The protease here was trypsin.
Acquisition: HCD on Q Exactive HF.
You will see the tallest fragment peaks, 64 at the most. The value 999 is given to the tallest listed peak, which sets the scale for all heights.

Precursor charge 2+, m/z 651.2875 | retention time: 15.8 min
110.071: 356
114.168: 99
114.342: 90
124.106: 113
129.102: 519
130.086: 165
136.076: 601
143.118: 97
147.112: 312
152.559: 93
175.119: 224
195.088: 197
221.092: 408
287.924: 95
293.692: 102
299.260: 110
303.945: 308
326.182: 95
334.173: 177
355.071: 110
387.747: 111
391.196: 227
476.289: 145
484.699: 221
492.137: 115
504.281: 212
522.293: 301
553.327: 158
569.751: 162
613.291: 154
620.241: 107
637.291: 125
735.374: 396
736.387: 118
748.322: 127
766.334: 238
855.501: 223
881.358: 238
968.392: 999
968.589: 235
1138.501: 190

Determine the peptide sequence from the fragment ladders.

Neutral mass 1300.560 Da (precursor m/z 651.2875, 2+).

y fragments, read from the C-terminus, starting with one water and one proton (19.018):
y1 147.112: +128.094 = K
y? 637.291: +490.179 = residues not identified by this step
y? 766.334: +129.043 = E
y? 881.358: +115.024 = D
y? 968.392: +87.034 = S
y? 1138.501: +170.109 = possibly A + V, or G + L/I (order not shown)
From the last y ion to the intact peptide (MH+): 163.07 = Y

b series | from N-terminus | start H+ (1.007):
b2 221.092: +220.085 = possibly G + Y (order not shown)
b3 334.173: +113.081 = L/I

Across the two ladders, b 221.092 to the complement of y 1138.501: 57.02 = G

These singly charged ions give only part of the sequence: YGLSDE{490.179}K. Each L may be isoleucine.

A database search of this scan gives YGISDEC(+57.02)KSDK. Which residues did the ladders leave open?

490.179: C(+57.02)KSD, 490.185 by calculation
The peptide's calculated mass is 1300.561 Da.

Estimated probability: 99%
Peak annotations: 968.392 (y8) | 136.076 (imm(Y)) | 129.102 (y1-H2O) | 221.092 (b2) | 147.112 (y1) | 881.358 (y7) | 766.334 (y6) | 484.699 (y8²⁺) | 1138.501 (y10) | 334.173 (b3) | 130.086 (y1-NH3) | 569.751 (y10²⁺) | 748.322 (y6-H2O) | 637.291 (y5) | 492.137 (internal SDEC(+57.02))